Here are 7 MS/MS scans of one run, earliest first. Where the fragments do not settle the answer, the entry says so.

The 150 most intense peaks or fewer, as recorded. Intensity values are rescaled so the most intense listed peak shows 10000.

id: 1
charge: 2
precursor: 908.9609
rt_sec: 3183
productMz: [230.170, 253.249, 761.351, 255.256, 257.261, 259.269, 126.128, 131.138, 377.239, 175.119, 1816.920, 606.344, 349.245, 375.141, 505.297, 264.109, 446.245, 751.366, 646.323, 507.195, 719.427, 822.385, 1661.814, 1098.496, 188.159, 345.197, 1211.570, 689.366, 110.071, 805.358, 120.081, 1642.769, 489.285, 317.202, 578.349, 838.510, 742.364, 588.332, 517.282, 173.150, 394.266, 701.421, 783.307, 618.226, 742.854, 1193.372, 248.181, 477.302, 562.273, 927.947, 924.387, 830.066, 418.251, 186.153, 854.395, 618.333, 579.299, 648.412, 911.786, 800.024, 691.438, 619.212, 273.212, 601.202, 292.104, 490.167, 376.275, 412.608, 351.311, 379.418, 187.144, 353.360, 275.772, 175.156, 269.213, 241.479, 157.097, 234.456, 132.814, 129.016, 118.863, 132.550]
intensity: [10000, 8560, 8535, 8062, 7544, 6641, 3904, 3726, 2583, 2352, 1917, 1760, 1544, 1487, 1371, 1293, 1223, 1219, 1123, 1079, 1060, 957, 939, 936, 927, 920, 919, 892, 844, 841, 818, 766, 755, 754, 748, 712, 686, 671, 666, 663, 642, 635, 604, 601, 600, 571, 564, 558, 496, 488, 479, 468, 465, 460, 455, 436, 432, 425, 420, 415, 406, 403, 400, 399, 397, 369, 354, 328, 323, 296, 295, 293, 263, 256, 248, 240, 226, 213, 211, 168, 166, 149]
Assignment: [+229.1629]-FQTLFENEN[-17.0265]GHIR (confidence 0.70); something else (confidence 0.30)
Peak annotations: 110.07: Imm-H, 120.08: Imm-F, 126.13: reporter ion, 131.14: reporter ion, 175.12: y1, 230.17: tag ion, 349.25: a1, 377.24: b1, 477.30: a2, 505.30: b2, 562.27: y5-NH3, 578.35: a3, 579.30: y5, 588.33: b3-H2O, 606.34: b3, 691.44: a4, 701.42: b4-H2O, 719.43: b4, 805.36: y7-NH3, 822.39: y7, 1098.50: y9, 1211.57: y10, 1816.92: precursor

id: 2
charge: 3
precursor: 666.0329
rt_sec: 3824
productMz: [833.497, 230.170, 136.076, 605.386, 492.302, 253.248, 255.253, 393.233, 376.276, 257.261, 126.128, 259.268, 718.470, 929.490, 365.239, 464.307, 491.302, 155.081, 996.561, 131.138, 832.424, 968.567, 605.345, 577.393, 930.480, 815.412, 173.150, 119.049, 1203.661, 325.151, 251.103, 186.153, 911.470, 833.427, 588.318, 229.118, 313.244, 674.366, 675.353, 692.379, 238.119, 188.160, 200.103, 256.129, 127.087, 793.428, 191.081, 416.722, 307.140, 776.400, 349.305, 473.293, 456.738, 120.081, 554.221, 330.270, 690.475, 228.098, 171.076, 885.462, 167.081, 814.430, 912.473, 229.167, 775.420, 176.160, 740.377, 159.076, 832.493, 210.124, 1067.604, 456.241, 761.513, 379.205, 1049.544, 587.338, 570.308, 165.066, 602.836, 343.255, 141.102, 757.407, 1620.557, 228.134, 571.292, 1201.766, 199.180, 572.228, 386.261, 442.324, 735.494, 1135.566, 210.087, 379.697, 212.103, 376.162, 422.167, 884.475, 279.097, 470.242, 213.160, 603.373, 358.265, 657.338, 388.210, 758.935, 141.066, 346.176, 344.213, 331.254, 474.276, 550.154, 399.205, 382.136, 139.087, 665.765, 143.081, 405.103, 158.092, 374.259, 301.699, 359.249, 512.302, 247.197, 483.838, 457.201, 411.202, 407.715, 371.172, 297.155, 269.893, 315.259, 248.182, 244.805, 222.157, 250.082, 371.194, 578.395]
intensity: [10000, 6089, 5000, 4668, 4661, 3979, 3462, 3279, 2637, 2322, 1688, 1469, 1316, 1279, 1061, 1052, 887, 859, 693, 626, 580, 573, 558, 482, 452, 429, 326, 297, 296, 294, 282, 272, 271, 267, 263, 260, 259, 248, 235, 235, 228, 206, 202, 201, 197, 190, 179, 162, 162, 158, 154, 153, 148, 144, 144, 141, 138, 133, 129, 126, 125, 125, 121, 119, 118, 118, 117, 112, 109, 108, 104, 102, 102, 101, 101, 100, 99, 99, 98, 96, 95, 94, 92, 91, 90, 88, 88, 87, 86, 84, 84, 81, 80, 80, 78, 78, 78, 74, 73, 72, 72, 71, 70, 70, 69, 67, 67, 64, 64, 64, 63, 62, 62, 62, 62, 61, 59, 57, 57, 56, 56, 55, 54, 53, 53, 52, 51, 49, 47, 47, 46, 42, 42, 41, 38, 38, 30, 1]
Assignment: [+229.1629]-YVLLDYAPGT[-18.0106]SNDK[+229.1629] (confidence 0.65); something else (confidence 0.35)
Peak annotations: 126.13: reporter ion, 127.09: int. PG-CO, 131.14: reporter ion, 136.08: Imm-Y, 141.07: int. GT[-18.0106], 143.08: int. T[-18.0106]S-CO, 155.08: int. PG, 171.08: int. T[-18.0106]S, 210.09: int. GT[-18.0106]S-H2O, 213.16: int. VL, 228.10: int. GT[-18.0106]S, 229.12: int. LD, 230.17: tag ion, 238.12: int. PGT[-18.0106], 251.10: int. DY-CO, 279.10: int. DY, 325.15: int. PGT[-18.0106]S, 358.27: y1-H2O, 359.25: y1-NH3, 365.24: a1, 376.28: y1, 379.21: y5-H2O++, 379.70: y5-NH3++, 388.21: y5++, 393.23: b1, 407.72: y6-H2O++, 416.72: y6++, 456.24: y7-H2O++, 456.74: y7-NH3++, 464.31: a2, 473.29: y2-H2O, 474.28: y2-NH3, 491.30: y2, 492.30: b2, 554.22: int. PGT[-18.0106]SND, 577.39: a3, 578.40: a3 iso1, 587.34: y3-H2O, 588.32: y3-NH3, 605.35: y3, 605.39: b3, 674.37: y4-H2O, 675.35: y4-NH3, 690.48: a4, 692.38: y4, 718.47: b4, 757.41: y5-H2O, 775.42: y5, 793.43: y13-H2O++, 814.43: y6-H2O, 815.41: y6-NH3, 833.50: b5, 911.47: y7-H2O, 912.47: y7-H2O iso1, 929.49: y7, 968.57: a6, 996.56: b6, 1067.60: b7, 1203.66: b9-H2O

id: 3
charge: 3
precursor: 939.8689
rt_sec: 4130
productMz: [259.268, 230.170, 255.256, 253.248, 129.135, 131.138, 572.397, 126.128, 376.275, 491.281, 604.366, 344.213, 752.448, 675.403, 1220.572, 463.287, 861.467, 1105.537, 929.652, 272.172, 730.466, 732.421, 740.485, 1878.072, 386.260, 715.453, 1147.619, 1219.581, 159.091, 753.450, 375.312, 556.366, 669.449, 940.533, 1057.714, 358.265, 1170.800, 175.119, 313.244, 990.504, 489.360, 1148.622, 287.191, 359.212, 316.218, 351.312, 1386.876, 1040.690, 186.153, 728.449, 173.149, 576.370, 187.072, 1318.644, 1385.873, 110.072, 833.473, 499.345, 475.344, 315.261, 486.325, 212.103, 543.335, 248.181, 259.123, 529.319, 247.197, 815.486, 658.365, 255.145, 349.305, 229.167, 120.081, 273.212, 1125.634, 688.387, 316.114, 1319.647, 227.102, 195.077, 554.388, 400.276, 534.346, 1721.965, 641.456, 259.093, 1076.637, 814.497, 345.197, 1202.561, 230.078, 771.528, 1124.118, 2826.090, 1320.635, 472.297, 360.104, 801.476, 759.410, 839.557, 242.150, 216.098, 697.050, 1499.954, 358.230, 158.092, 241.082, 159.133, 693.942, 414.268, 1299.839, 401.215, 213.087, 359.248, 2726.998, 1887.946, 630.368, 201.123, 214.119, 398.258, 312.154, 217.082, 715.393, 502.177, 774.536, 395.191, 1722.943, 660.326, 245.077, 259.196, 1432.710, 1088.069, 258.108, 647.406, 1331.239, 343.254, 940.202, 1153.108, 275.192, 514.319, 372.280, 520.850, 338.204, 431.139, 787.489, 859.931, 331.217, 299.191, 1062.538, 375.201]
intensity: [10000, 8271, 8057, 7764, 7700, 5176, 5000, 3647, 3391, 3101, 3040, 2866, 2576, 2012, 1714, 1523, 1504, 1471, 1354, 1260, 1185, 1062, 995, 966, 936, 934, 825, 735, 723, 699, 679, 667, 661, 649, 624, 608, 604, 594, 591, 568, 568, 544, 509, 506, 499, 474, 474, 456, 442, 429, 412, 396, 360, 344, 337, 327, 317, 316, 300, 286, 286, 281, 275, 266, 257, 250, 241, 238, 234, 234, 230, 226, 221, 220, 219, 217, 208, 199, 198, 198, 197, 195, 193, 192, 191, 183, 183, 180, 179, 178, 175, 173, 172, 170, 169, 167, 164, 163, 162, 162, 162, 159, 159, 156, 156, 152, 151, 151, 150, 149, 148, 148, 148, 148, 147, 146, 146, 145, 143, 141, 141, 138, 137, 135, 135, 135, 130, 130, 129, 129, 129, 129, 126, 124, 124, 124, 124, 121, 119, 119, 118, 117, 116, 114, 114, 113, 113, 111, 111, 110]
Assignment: [+229.1629]-NFLAGEEDNVISQ[+0.9840]IQK[+229.1629]PVK[+229.1629] (confidence 0.95)
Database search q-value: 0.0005
Peak annotations: 120.08: Imm-F, 126.13: reporter ion, 129.14: reporter ion, 131.14: reporter ion, 230.17: tag ion, 242.15: int. LAG, 258.11: int. AGE, 316.11: int. GEE, 316.22: a1, 344.21: b1, 358.27: y1-H2O, 359.25: y1-NH3, 376.28: y1, 431.14: int. GEED, 463.29: a2, 475.34: y2, 491.28: b2, 520.85: y5-NH3++, 554.39: y3-H2O, 572.40: y3, 576.37: a3, 604.37: b3, 647.41: a4, 675.40: b4, 693.94: y8++, 715.39: b5-NH3, 728.45: int. Q[+0.9840]IQK[+229.1629], 732.42: b5, 833.47: a6, 861.47: b6, 929.65: y4, 990.50: b7, 1040.69: y5-NH3, 1057.71: y5, 1105.54: b8, 1170.80: y6, 1202.56: b9-NH3, 1219.58: b9, 1299.84: y7, 1318.64: b10, 1319.65: b10 iso1, 1386.88: y8, 1499.95: y9

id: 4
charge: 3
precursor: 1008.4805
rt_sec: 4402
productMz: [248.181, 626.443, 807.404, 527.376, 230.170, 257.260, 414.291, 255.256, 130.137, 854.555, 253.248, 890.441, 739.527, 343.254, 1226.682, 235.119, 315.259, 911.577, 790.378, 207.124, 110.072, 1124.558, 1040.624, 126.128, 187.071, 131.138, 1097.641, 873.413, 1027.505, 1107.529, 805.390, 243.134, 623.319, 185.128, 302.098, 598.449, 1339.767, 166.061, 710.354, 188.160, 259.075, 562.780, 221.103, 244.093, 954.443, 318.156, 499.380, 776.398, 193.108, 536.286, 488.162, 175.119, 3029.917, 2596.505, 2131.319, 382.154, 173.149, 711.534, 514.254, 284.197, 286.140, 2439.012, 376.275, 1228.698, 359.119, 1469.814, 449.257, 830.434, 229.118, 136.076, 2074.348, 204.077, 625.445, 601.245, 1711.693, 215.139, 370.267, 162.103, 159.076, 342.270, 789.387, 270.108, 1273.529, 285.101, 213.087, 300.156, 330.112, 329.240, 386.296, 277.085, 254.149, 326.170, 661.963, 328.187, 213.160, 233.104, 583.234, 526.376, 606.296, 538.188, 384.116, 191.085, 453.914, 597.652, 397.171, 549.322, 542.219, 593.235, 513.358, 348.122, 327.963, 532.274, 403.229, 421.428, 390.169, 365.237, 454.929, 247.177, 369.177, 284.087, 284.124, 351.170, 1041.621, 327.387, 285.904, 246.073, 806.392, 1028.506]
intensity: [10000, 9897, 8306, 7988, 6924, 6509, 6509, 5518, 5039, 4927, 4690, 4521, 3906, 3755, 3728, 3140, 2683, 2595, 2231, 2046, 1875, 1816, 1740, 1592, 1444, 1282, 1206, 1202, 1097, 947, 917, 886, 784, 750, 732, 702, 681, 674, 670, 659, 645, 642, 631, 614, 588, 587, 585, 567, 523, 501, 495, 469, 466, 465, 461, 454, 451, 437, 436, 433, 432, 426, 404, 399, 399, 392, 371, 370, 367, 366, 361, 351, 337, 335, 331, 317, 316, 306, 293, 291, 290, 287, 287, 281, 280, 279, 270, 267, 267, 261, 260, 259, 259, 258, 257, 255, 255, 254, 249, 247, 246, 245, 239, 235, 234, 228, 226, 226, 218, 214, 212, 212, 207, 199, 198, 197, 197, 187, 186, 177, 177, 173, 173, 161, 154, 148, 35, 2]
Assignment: [+229.1629]-IALVIDGEGELEMAC[+45.9877]PHM[+15.9949]PSSSSNSR selected as M+2 (confidence 0.65); [+229.1629]-IALVIDGEGELEM[+15.9949]AC[+45.9877]PHMPSSSSNSR selected as M+2 (confidence 0.15); something else (confidence 0.20)
The doubt is over which residue is modified.
Peak annotations, taking the likeliest candidate: 110.07: Imm-H, 126.13: reporter ion, 130.14: reporter ion, 131.14: reporter ion, 175.12: y1, 230.17: tag ion, 244.09: int. GEG, 284.09: int. DGE-H2O, 284.20: int. ALV, 286.14: int. IDG, 300.16: int. GEL, 302.10: int. DGE, 315.26: a1, 328.19: int. VID, 343.25: b1, 359.12: int. DGEG, 382.15: int. PHM[+15.9949], 384.12: int. C[+45.9877]PH, 386.30: a2, 414.29: b2, 499.38: a3, 527.38: b3, 598.45: a4, 626.44: b4, 711.53: a5, 739.53: b5, 854.56: b6, 911.58: b7, 1027.51: b17++, 1040.62: b8, 1041.62: b8 iso1, 1097.64: b9, 1226.68: b10, 1339.77: b11

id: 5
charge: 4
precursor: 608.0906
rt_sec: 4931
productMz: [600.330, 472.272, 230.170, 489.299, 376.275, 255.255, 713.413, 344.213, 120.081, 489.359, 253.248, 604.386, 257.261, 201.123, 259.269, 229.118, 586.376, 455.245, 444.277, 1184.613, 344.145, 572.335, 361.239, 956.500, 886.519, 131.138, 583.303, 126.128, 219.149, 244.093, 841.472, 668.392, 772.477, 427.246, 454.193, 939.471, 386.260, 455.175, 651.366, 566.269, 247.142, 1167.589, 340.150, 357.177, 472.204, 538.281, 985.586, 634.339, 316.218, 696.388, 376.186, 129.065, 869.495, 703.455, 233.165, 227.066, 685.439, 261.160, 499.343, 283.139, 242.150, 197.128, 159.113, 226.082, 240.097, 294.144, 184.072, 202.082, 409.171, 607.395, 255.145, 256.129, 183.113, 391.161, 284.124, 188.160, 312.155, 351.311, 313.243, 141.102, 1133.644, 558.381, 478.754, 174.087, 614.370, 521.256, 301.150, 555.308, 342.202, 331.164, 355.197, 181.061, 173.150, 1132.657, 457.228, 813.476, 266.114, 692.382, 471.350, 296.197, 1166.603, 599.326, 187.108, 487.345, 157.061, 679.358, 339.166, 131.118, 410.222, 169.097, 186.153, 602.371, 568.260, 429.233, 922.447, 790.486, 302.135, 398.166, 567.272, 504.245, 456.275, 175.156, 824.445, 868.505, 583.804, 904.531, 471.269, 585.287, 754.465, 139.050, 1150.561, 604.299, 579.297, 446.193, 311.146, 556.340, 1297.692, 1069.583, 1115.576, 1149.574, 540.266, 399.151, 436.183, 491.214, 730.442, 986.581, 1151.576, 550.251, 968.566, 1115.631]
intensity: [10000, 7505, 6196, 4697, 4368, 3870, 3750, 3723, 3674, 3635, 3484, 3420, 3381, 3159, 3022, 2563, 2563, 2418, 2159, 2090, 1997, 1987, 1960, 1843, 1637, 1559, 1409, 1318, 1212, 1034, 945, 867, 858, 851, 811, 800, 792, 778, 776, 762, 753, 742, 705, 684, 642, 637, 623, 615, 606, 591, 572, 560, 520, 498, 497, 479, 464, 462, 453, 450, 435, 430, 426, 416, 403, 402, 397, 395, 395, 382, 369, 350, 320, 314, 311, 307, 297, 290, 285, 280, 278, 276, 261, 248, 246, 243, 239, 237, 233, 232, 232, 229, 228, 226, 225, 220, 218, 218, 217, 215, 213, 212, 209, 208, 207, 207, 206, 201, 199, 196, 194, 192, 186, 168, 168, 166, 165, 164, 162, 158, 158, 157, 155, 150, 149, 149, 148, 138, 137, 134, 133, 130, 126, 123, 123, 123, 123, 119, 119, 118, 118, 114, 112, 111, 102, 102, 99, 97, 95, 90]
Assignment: [+229.1629]-NQQLQDLDLFVNS[-18.0106]VDLK[+229.1629] (confidence 0.40); [+229.1629]-NQQLQDLDIFVNS[-18.0106]VDIK[+229.1629] (confidence 0.40); [+229.1629]-NQQLQDLDLFVNSVD[-18.0106]LK[+229.1629] (confidence 0.05)
Peak annotations, taking the likeliest candidate: 120.08: Imm-F, 126.13: reporter ion, 131.14: reporter ion, 141.10: int. S[-18.0106]V-CO, 169.10: int. S[-18.0106]V, 184.07: int. NS[-18.0106], 201.12: int. DL-CO, 219.15: int. FV-CO, 229.12: int. DL, 230.17: tag ion, 233.17: int. LF-CO, 242.15: int. QL, 244.09: int. QD, 247.14: int. FV, 261.16: int. LF, 266.11: int. S[-18.0106]VD-H2O, 283.14: int. VNS[-18.0106], 284.12: int. S[-18.0106]VD, 316.22: a1, 342.20: int. LDL, 344.15: int. DLD, 344.21: b1, 357.18: int. LQD, 376.19: int. DLF, 376.28: y1, 398.17: int. NS[-18.0106]VD, 444.28: a2, 455.25: b2-NH3, 457.23: int. DLDL, 471.35: y2-H2O, 472.20: int. QDLD, 472.27: b2, 489.36: y2, 572.34: a3, 583.30: b3-NH3, 586.38: y3-H2O, 600.33: b3, 604.39: y3, 614.37: y9-H2O++, 685.44: y4-H2O, 696.39: b4-NH3, 703.46: y4, 713.41: b4, 754.47: y5-H2O, 772.48: y5, 813.48: a5, 824.45: b5-NH3, 841.47: b5, 868.51: y6-H2O, 869.50: y6-NH3, 886.52: y6, 939.47: b6-NH3, 956.50: b6, 968.57: y7-NH3, 985.59: y7, 986.58: y7 iso1, 1069.58: b7, 1115.63: y8-NH3, 1132.66: y8, 1166.60: b8-H2O, 1167.59: b8-NH3, 1184.61: b8, 1297.69: b9

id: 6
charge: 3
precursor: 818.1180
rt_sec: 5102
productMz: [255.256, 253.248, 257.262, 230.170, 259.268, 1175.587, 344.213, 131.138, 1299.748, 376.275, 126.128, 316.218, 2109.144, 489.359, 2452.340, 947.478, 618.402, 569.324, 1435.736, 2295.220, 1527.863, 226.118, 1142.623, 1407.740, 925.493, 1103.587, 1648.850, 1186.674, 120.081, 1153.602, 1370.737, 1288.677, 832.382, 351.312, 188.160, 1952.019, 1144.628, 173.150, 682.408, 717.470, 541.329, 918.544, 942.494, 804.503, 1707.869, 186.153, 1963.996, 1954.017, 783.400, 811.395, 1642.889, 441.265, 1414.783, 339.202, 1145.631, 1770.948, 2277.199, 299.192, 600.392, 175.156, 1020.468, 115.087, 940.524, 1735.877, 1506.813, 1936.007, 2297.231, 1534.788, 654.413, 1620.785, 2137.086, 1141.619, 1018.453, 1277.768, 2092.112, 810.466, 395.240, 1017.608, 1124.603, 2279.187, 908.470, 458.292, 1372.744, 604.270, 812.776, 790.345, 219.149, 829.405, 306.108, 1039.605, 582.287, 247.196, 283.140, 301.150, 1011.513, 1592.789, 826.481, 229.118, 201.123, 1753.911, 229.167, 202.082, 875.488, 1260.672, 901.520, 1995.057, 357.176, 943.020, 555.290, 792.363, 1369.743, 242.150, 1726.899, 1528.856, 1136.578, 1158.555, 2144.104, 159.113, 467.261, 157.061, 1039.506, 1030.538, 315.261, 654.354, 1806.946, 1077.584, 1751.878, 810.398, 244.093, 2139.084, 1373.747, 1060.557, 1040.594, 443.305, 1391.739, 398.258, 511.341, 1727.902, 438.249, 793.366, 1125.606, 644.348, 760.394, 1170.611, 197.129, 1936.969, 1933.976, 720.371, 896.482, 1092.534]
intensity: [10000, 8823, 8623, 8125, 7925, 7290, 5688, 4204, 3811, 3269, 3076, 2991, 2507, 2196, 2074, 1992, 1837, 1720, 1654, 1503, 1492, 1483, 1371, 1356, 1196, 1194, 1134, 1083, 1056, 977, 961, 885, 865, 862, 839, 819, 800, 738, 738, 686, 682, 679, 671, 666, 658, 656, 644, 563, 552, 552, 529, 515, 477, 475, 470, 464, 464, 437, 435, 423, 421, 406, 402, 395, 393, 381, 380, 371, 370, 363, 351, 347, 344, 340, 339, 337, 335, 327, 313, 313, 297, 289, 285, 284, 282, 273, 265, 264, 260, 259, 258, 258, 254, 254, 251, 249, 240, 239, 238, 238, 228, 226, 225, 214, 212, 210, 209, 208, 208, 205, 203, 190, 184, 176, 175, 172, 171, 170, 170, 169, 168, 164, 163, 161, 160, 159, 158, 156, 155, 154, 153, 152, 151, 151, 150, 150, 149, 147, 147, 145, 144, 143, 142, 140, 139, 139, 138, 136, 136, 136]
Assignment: [+229.1629]-NPQLQDLDIFVNSVEIK[+229.1629] and a sodium ion in place of a proton (+21.982 Da), position not fixed by the fragments (confidence 0.90)
Peak annotations: 120.08: Imm-F, 126.13: reporter ion, 131.14: reporter ion, 230.17: tag ion, 283.14: int. VNS-H2O, 301.15: int. VNS, 316.22: a1, 339.20: int. PQL, 344.21: b1, 357.18: int. LQD, 376.28: y1, 441.27: b2, 467.26: int. PQLQ, 489.36: y2, 541.33: a3, 569.32: b3, 582.29: int. PQLQD, 600.39: y3-H2O, 618.40: y3, 654.41: a4, 682.41: b4, 717.47: y4, 804.50: y5, 810.47: b5, 901.52: y6-NH3, 908.47: b6-NH3, 918.54: y6, 925.49: b6, 1017.61: y7, 1158.56: b8-NH3, 1175.59: b8, 1260.67: a9, 1277.77: y9, 1288.68: b9, 1407.74: a10, 1414.78: y10, 1435.74: b10, 1527.86: y11, 1528.86: y11 iso1, 1642.89: y12, 1648.85: b12, 1735.88: b13, 1753.91: y13-NH3, 1770.95: y13, 1936.01: a15, 1964.00: b15, 1995.06: y15-NH3, 2092.11: y16-NH3, 2109.14: y16, 2452.34: precursor

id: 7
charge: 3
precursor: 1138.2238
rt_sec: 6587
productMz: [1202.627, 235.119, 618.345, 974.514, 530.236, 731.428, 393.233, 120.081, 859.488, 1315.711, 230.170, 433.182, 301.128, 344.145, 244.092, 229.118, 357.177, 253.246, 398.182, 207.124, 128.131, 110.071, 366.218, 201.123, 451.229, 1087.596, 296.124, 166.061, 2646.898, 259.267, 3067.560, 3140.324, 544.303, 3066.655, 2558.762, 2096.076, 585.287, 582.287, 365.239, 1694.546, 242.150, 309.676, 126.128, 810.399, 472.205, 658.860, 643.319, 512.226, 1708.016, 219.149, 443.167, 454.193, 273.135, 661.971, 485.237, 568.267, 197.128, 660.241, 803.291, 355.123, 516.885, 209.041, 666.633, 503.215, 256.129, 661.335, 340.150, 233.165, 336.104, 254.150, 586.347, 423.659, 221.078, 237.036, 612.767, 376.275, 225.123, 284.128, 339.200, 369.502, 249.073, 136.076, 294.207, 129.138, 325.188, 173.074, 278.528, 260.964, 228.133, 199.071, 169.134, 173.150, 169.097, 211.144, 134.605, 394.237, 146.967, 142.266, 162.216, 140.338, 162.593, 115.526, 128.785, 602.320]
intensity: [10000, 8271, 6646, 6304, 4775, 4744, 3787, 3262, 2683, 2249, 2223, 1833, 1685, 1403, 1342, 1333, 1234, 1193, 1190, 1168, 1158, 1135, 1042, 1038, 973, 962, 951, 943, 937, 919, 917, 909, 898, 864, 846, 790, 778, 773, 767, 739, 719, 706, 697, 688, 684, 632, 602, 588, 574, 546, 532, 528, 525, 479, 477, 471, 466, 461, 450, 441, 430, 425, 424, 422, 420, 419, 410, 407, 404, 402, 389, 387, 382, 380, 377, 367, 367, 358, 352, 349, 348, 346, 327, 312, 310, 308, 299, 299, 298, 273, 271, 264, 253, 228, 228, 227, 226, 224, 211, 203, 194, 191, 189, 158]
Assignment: [+229.1629]-YPQLQDLDLFVSC[+45.9877]VEINEGALM[+15.9949]LPHYN (confidence 0.90)
Peak annotations: 110.07: Imm-H, 120.08: Imm-F, 126.13: reporter ion, 128.13: reporter ion, 129.14: reporter ion, 136.08: Imm-Y, 201.12: int. DL-CO, 207.12: int. PH-CO, 209.04: int. SC[+45.9877]-CO, 211.14: int. LP, 221.08: int. C[+45.9877]V-CO, 228.13: int. IN, 229.12: int. DL, 230.17: tag ion, 235.12: int. PH, 237.04: int. SC[+45.9877], 242.15: int. QL, 244.09: int. QD, 249.07: int. C[+45.9877]V, 273.14: int. HY-CO, 296.12: y2, 301.13: int. HY, 336.10: int. VSC[+45.9877], 339.20: int. PQL, 344.15: int. DLD, 357.18: int. LQD, 365.24: a1, 393.23: b1, 394.24: b1 iso1, 398.18: int. PHY, 433.18: y3, 472.21: int. QDLD, 485.24: int. QLQD, 512.23: y4-H2O, 530.24: y4, 582.29: int. PQLQD, 618.35: b3, 643.32: y5, 731.43: b4, 859.49: b5, 974.51: b6, 1087.60: b7, 1202.63: b8, 1315.71: b9

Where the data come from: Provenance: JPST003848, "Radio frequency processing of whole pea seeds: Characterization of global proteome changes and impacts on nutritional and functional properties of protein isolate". Sampled organism(s): Lathyrus oleraceus subsp. oleraceus. Conditions of this sample: material: seed protein isolate. The digest was prepared with trypsin. These spectra were measured on Q Exactive.